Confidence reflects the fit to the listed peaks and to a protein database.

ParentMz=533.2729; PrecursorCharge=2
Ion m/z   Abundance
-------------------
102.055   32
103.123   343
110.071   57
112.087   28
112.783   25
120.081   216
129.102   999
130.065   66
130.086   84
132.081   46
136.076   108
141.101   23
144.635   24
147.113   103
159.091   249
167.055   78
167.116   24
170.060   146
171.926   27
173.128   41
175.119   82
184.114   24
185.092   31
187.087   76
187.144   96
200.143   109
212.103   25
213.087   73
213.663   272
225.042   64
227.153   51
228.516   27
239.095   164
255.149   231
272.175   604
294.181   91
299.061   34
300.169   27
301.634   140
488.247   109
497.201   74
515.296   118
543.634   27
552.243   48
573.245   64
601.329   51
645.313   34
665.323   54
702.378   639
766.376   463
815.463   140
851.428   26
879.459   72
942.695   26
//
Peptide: WITIM[Oxidation]TER [high]
PTMs: oxidation on M5
Elemental formula: C47H76N12O14S
Calculated monoisotopic mass: 1064.5325 Da
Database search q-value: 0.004
Residues whose order the peaks leave open: M5-E7
Interpreted peaks:
702.378  y6-CH4SO
272.175  a2
766.376  y6
159.091  Imm-W
815.463  y7-CH4SO
488.247  y4-CH4SO
175.119  y1
879.459  y7
665.323  y5
601.329  y5-CH4SO
552.243  y4
102.055  Imm-E
112.087  Imm-R-NH3
300.169  b2

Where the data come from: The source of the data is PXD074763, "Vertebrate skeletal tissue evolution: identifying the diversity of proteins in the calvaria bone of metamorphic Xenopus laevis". The material is from Xenopus laevis. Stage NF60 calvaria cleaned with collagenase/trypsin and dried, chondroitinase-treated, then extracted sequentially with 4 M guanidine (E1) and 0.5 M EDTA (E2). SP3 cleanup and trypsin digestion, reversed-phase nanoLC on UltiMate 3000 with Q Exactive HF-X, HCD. Recorded for this sample: material: calvaria bone (frontoparietal); time: stage NF60 (metamorphic tadpole). The enzyme used for digestion was trypsin. The spectra were recorded on Q Exactive HF-X. Where isotope peaks gave a fragment's charge, it was converted to its singly charged m/z.